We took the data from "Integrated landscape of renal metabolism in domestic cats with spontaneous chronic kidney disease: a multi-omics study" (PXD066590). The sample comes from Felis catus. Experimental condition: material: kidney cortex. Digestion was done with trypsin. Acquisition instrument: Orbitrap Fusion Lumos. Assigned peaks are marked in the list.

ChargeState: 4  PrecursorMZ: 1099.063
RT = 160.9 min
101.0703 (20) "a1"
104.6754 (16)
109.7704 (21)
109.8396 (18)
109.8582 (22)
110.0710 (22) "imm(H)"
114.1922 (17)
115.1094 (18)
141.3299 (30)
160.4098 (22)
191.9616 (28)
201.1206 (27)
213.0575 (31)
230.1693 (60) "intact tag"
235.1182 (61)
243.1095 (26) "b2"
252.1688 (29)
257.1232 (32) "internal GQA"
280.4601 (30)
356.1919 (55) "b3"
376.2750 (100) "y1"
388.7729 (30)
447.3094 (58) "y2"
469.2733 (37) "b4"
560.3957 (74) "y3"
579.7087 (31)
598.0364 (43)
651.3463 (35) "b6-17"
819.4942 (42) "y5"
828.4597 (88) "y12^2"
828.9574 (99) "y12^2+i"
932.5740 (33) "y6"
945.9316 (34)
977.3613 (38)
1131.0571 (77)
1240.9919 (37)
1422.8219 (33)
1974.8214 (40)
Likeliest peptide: QNLLQAAGNVGQASGELLQQIGESDTDPHFQDVLMQLAK[+229.1629]
Confidence in the match: tentative, 60%
Runners-up: none in contention